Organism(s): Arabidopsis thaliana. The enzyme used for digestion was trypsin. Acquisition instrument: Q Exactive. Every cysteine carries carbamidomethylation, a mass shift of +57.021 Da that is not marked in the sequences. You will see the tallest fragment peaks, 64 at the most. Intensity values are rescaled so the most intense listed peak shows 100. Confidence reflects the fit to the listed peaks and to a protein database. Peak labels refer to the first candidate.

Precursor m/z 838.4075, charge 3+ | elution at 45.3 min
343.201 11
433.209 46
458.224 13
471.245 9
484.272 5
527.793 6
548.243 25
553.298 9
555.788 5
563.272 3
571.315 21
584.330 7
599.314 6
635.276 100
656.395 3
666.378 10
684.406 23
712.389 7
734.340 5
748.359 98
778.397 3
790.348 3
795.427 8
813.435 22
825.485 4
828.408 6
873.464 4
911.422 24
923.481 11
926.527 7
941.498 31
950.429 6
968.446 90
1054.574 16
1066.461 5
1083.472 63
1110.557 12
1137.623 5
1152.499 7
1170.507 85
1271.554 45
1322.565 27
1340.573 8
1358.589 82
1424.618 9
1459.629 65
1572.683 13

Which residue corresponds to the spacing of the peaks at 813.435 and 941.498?
With a residue mass of 128.059, glutamine (Q) matches the gap of 128.063.

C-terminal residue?
R (arginine).

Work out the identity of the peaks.
548.243 is y6, 635.276 is y7 +S, 748.359 is y8 +L, 911.422 is y9 +Y, 968.446 is y10 +G, 1083.472 is y11 +D, 1170.507 is y12 +S, 1271.554 is y13 +T, 1358.589 is y14 +S, 1459.629 is y15 +T, 343.201 is b3 +TQL, 458.224 is b4 +D, 571.315 is b5 +L, 813.435 is b7 +LE, 941.498 is b8 +Q, 1054.574 is b9 +L, 950.429 is y10-H2O, 1152.499 is y12-H2O, 1340.573 is y14-H2O, 553.298 is b5-H2O, 666.378 is b6-H2O, 795.427 is b7-H2O, 923.481 is b8-H2O, 1137.623 is b10-H2O, 471.245 is int(DLLE)

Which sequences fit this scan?
TQLDLLEQLTSTSDGYLSDGGGSR, probability 99%

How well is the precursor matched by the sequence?
Expected m/z 838.4049; deviation +3.1 ppm.

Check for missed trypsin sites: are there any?
No missed sites.

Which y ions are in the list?
y6, y7, y8, y9, y10, y11, y12, y13, y14 and y15.